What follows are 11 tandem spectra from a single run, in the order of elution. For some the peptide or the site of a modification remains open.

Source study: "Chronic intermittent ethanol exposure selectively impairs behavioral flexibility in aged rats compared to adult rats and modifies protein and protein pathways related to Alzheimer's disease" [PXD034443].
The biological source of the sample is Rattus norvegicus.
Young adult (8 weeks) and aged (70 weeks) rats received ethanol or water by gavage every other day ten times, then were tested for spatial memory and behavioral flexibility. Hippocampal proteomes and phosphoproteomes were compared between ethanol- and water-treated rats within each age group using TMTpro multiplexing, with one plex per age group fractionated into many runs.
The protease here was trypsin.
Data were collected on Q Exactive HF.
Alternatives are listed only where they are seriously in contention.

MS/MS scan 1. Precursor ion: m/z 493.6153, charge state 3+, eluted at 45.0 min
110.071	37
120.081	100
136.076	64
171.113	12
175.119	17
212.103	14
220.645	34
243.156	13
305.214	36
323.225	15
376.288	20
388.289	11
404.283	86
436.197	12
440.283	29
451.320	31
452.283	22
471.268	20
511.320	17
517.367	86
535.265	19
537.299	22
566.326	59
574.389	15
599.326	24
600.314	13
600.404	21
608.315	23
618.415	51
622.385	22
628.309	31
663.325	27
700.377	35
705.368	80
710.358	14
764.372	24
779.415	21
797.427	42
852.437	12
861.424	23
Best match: [TMTpro]-VLTPTQVM[Oxidation]NR 0.99
Fragment ions:
110.071	37	unknown
120.081	100	unknown
136.076	64	unknown
171.113	12	unknown
175.119	17	y(1)
212.103	14	unknown
220.645	34	unknown
243.156	13	unknown
305.214	36	intact tag
323.225	15	unknown
376.288	20	a(1)
388.289	11	unknown
404.283	86	b(1)
436.197	12	y(3)
440.283	29	unknown
451.320	31	unknown
452.283	22	unknown
471.268	20	y(4)-CH4SO
511.320	17	unknown
517.367	86	b(2)
535.265	19	y(4)
537.299	22	unknown
566.326	59	unknown
574.389	15	unknown
599.326	24	y(5)-CH4SO
600.314	13	unknown
600.404	21	b(3)-H2O
608.315	23	unknown
618.415	51	b(3)
622.385	22	unknown
628.309	31	unknown
663.325	27	y(5)
700.377	35	y(6)-CH4SO
705.368	80	unknown
710.358	14	unknown
764.372	24	y(6)
779.415	21	unknown
797.427	42	y(7)-CH4SO
852.437	12	unknown
861.424	23	y(7)

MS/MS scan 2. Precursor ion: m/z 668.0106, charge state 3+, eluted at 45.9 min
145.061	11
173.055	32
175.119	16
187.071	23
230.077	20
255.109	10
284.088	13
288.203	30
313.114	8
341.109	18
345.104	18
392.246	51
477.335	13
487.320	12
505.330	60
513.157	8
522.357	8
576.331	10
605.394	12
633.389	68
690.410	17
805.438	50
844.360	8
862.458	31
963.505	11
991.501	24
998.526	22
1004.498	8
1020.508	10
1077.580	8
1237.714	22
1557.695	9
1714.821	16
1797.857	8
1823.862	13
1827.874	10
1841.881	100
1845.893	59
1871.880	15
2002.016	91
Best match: [TMTpro]-SPSPPPDGSPAATPEIR with a sodium ion in place of a proton (+21.982 Da); the site is not settled 0.40 or something unlisted 0.60
Fragment ions:
145.061	11	unknown
173.055	32	unknown
175.119	16	y(1)
187.071	23	unknown
230.077	20	unknown
255.109	10	unknown
284.088	13	unknown
288.203	30	y(2)
313.114	8	unknown
341.109	18	unknown
345.104	18	unknown
392.246	51	b(1)
477.335	13	unknown
487.320	12	unknown
505.330	60	unknown
513.157	8	unknown
522.357	8	unknown
576.331	10	b(3)
605.394	12	unknown
633.389	68	unknown
690.410	17	unknown
805.438	50	unknown
844.360	8	unknown
862.458	31	unknown
963.505	11	unknown
991.501	24	unknown
998.526	22	y(10)
1004.498	8	b(7)
1020.508	10	unknown
1077.580	8	unknown
1237.714	22	unknown
1557.695	9	unknown
1714.821	16	b(15)
1797.857	8	unknown
1823.862	13	unknown
1827.874	10	unknown
1841.881	100	unknown
1845.893	59	unknown
1871.880	15	unknown
2002.016	91	precursor

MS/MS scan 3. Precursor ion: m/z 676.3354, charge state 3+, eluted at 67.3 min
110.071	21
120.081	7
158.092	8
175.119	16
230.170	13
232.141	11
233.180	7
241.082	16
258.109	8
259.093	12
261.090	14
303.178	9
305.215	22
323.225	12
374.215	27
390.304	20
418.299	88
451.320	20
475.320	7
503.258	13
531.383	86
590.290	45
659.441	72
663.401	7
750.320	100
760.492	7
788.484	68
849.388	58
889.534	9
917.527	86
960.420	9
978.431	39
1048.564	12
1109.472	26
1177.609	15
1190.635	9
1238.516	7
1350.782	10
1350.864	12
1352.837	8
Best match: [TMTpro]-IIQEEMEVC[Carbamidomethyl]SEAAGR with an M+1 precursor 0.99
Fragment ions:
110.071	21	unknown
120.081	7	unknown
158.092	8	y(1)-NH3
175.119	16	y(1)
230.170	13	unknown
232.141	11	y(2)
233.180	7	unknown
241.082	16	internal-EE-H2O
258.109	8	internal-QE
259.093	12	internal-EE
261.090	14	internal-EM
303.178	9	y(3)
305.215	22	intact tag
323.225	12	unknown
374.215	27	y(4)
390.304	20	a(1)
418.299	88	b(1)
451.320	20	unknown
475.320	7	unknown
503.258	13	y(5)
531.383	86	b(2)
590.290	45	y(6)
659.441	72	b(3)
663.401	7	unknown
750.320	100	y(7)
760.492	7	a(4)
788.484	68	b(4)
849.388	58	y(8)
889.534	9	a(5)
917.527	86	b(5)
960.420	9	y(9)-H2O
978.431	39	y(9)
1048.564	12	b(6)
1109.472	26	y(10)
1177.609	15	b(7)
1190.635	9	unknown
1238.516	7	y(11)
1350.782	10	unknown
1350.864	12	unknown
1352.837	8	unknown

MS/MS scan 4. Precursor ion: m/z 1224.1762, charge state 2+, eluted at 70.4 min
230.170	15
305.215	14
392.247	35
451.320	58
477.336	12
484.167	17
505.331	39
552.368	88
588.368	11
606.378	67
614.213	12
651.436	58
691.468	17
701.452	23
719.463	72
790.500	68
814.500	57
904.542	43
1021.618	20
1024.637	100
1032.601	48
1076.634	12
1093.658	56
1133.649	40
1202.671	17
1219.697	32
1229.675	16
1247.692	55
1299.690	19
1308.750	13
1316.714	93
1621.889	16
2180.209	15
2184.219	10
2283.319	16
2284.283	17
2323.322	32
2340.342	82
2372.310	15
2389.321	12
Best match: [TMTpro]-SITIANQTNC[Carbamidomethyl]P[Oxidation]LYVTK[TMTpro] 0.70 or something unlisted 0.30
Fragment ions:
230.170	15	unknown
305.215	14	intact tag
392.247	35	b(1)
451.320	58	y(1)
477.336	12	a(2)
484.167	17	unknown
505.331	39	b(2)
552.368	88	y(2)
588.368	11	b(3)-H2O
606.378	67	b(3)
614.213	12	unknown
651.436	58	y(3)
691.468	17	a(4)
701.452	23	b(4)-H2O
719.463	72	b(4)
790.500	68	b(5)
814.500	57	y(4)
904.542	43	b(6)
1021.618	20	unknown
1024.637	100	unknown
1032.601	48	b(7)
1076.634	12	unknown
1093.658	56	unknown
1133.649	40	b(8)
1202.671	17	unknown
1219.697	32	a(9)
1229.675	16	b(9)-H2O
1247.692	55	b(9)
1299.690	19	unknown
1308.750	13	unknown
1316.714	93	unknown
1621.889	16	unknown
2180.209	15	unknown
2184.219	10	unknown
2283.319	16	unknown
2284.283	17	unknown
2323.322	32	unknown
2340.342	82	unknown
2372.310	15	unknown
2389.321	12	unknown

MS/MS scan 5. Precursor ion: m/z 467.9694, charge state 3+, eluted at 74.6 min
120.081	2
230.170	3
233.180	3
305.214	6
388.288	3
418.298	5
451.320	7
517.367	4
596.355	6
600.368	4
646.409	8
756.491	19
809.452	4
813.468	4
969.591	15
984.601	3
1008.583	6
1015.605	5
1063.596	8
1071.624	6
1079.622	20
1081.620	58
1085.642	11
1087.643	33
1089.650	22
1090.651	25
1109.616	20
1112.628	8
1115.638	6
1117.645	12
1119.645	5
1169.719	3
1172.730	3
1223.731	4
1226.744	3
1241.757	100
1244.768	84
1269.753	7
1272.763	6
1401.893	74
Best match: none found

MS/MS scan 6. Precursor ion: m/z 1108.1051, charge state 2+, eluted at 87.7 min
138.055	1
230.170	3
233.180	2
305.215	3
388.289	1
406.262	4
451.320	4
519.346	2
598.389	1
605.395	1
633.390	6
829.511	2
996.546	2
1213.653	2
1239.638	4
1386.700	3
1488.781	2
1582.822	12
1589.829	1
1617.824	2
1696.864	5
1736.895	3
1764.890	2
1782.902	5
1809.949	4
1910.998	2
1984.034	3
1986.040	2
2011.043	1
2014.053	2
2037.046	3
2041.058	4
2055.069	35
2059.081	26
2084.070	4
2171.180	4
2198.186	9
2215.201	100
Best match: [TMTpro]-TLNPVFNEQFTFK[TMTpro] with a sodium ion in place of a proton (+21.982 Da) (unlocalised) 0.90
Fragment ions:
138.055	1	unknown
230.170	3	unknown
233.180	2	unknown
305.215	3	intact tag
388.289	1	unknown
406.262	4	b(1)
451.320	4	y(1)
519.346	2	b(2)
598.389	1	y(2)
605.395	1	a(3)
633.390	6	b(3)
829.511	2	b(5)
996.546	2	unknown
1213.653	2	unknown
1239.638	4	y(7)
1386.700	3	y(8)
1488.781	2	unknown
1582.822	12	y(10)
1589.829	1	a(11)
1617.824	2	b(11)
1696.864	5	y(11)
1736.895	3	a(12)
1764.890	2	b(12)
1782.902	5	unknown
1809.949	4	y(12)
1910.998	2	unknown
1984.034	3	unknown
1986.040	2	unknown
2011.043	1	unknown
2014.053	2	unknown
2037.046	3	unknown
2041.058	4	unknown
2055.069	35	unknown
2059.081	26	unknown
2084.070	4	unknown
2171.180	4	unknown
2198.186	9	unknown
2215.201	100	precursor

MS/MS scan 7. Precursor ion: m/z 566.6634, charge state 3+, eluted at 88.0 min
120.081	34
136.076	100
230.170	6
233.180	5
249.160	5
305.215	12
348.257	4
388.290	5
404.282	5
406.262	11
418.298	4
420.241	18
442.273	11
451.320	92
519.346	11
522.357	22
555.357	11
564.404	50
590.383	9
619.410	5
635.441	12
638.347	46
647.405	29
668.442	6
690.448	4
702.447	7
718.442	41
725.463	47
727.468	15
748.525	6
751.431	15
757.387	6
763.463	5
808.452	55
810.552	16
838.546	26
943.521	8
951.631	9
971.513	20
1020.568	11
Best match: [TMTpro]-N[Deamidated]FAIGYYLK[TMTpro] 0.99
Fragment ions:
120.081	34	F immonium
136.076	100	Y immonium
230.170	6	unknown
233.180	5	unknown
249.160	5	unknown
305.215	12	intact tag
348.257	4	unknown
388.290	5	unknown
404.282	5	unknown
406.262	11	unknown
418.298	4	unknown
420.241	18	b(1)
442.273	11	unknown
451.320	92	y(1)
519.346	11	unknown
522.357	22	unknown
555.357	11	unknown
564.404	50	y(2)
590.383	9	unknown
619.410	5	unknown
635.441	12	unknown
638.347	46	b(3)
647.405	29	unknown
668.442	6	unknown
690.448	4	unknown
702.447	7	unknown
718.442	41	unknown
725.463	47	unknown
727.468	15	y(3)
748.525	6	unknown
751.431	15	b(4)
757.387	6	unknown
763.463	5	unknown
808.452	55	b(5)
810.552	16	unknown
838.546	26	unknown
943.521	8	a(6)
951.631	9	unknown
971.513	20	b(6)
1020.568	11	unknown

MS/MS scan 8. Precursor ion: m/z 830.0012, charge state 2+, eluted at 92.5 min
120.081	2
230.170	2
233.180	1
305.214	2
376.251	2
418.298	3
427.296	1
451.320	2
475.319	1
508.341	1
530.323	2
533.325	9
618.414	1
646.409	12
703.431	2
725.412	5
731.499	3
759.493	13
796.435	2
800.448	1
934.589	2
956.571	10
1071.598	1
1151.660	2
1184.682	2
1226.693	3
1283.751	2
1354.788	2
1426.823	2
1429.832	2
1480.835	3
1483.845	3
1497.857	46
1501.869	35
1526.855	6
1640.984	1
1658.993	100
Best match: [TMTpro]-AVLDALLEGK[TMTpro] plus a sodium ion in place of a proton (+21.982 Da), site not determined 0.40 or something unlisted 0.60
Fragment ions:
120.081	2	unknown
230.170	2	unknown
233.180	1	unknown
305.214	2	intact tag
376.251	2	b(1)
418.298	3	unknown
427.296	1	unknown
451.320	2	y(1)
475.319	1	b(2)
508.341	1	y(2)
530.323	2	unknown
533.325	9	unknown
618.414	1	unknown
646.409	12	unknown
703.431	2	b(4)
725.412	5	unknown
731.499	3	unknown
759.493	13	unknown
796.435	2	unknown
800.448	1	unknown
934.589	2	unknown
956.571	10	y(6)
1071.598	1	y(7)
1151.660	2	b(8)
1184.682	2	y(8)
1226.693	3	unknown
1283.751	2	y(9)
1354.788	2	unknown
1426.823	2	unknown
1429.832	2	unknown
1480.835	3	unknown
1483.845	3	unknown
1497.857	46	unknown
1501.869	35	unknown
1526.855	6	unknown
1640.984	1	unknown
1658.993	100	precursor

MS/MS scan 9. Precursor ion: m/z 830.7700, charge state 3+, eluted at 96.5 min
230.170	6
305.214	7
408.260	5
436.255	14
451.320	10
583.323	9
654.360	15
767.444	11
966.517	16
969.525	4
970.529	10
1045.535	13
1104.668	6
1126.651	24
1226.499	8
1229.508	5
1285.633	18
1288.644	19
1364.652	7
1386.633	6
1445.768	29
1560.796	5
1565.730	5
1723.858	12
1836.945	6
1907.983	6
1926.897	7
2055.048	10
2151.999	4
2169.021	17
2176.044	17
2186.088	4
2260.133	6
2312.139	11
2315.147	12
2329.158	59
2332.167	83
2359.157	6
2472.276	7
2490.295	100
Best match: [TMTpro]-MFAIYDGFDGLANGQIK[TMTpro], carrying a sodium ion in place of a proton (+21.982 Da) at an undetermined site 0.90
Fragment ions:
230.170	6	unknown
305.214	7	intact tag
408.260	5	a(1)
436.255	14	b(1)
451.320	10	y(1)
583.323	9	b(2)
654.360	15	b(3)
767.444	11	b(4)
966.517	16	unknown
969.525	4	unknown
970.529	10	unknown
1045.535	13	b(6)
1104.668	6	y(8)
1126.651	24	unknown
1226.499	8	unknown
1229.508	5	unknown
1285.633	18	unknown
1288.644	19	unknown
1364.652	7	unknown
1386.633	6	b(9)
1445.768	29	y(11)
1560.796	5	y(12)
1565.730	5	unknown
1723.858	12	y(13)
1836.945	6	y(14)
1907.983	6	y(15)
1926.897	7	b(15)
2055.048	10	y(16)
2151.999	4	unknown
2169.021	17	unknown
2176.044	17	unknown
2186.088	4	unknown
2260.133	6	unknown
2312.139	11	unknown
2315.147	12	unknown
2329.158	59	unknown
2332.167	83	unknown
2359.157	6	unknown
2472.276	7	unknown
2490.295	100	precursor

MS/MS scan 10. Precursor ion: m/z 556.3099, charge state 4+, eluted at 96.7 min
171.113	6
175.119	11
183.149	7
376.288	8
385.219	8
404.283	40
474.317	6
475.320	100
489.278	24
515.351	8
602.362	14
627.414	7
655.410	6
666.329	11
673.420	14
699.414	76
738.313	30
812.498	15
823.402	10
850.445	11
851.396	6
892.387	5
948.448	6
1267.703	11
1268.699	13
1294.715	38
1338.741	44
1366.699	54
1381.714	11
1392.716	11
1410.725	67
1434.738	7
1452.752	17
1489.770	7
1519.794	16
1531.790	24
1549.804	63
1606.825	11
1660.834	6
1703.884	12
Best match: [TMTpro]-VAPTPAGVFIDIPISNIR + a calcium ion in place of two protons (+37.947 Da) (site open) 0.90
Fragment ions:
171.113	6	unknown
175.119	11	y(1)
183.149	7	unknown
376.288	8	a(1)
385.219	8	y(3)-NH3
404.283	40	b(1)
474.317	6	unknown
475.320	100	b(2)
489.278	24	y(4)
515.351	8	unknown
602.362	14	y(5)
627.414	7	unknown
655.410	6	b(4)-H2O
666.329	11	unknown
673.420	14	b(4)
699.414	76	y(6)
738.313	30	unknown
812.498	15	y(7)
823.402	10	unknown
850.445	11	unknown
851.396	6	unknown
892.387	5	unknown
948.448	6	y(8)-NH3
1267.703	11	unknown
1268.699	13	unknown
1294.715	38	unknown
1338.741	44	unknown
1366.699	54	unknown
1381.714	11	y(12)
1392.716	11	b(11)-H2O
1410.725	67	b(11)
1434.738	7	y(13)-H2O
1452.752	17	y(13)
1489.770	7	unknown
1519.794	16	unknown
1531.790	24	y(14)-H2O
1549.804	63	y(14)
1606.825	11	unknown
1660.834	6	unknown
1703.884	12	unknown

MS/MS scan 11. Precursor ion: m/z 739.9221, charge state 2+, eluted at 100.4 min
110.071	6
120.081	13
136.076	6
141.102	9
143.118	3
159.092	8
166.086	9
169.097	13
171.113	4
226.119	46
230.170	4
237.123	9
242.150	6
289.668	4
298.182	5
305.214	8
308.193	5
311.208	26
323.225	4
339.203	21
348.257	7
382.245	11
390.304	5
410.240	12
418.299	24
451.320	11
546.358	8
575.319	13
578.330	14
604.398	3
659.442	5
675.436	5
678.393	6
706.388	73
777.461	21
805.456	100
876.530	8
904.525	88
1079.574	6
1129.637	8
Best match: [TMTpro]-IC[Carbamidomethyl]QVVPAGLAF 0.99
Fragment ions:
110.071	6	unknown
120.081	13	F immonium
136.076	6	unknown
141.102	9	internal-PA-CO
143.118	3	internal-GL-CO
159.092	8	unknown
166.086	9	y(1)
169.097	13	internal-PA
171.113	4	internal-GL
226.119	46	internal-PAG
230.170	4	unknown
237.123	9	y(2)
242.150	6	internal-AGL
289.668	4	unknown
298.182	5	unknown
305.214	8	intact tag
308.193	5	unknown
311.208	26	unknown
323.225	4	unknown
339.203	21	internal-PAGL
348.257	7	unknown
382.245	11	unknown
390.304	5	a(1)
410.240	12	internal-PAGLA
418.299	24	b(1)
451.320	11	unknown
546.358	8	unknown
575.319	13	y(6)
578.330	14	b(2)
604.398	3	unknown
659.442	5	unknown
675.436	5	unknown
678.393	6	a(3)
706.388	73	b(3)
777.461	21	a(4)
805.456	100	b(4)
876.530	8	a(5)
904.525	88	b(5)
1079.574	6	unknown
1129.637	8	b(8)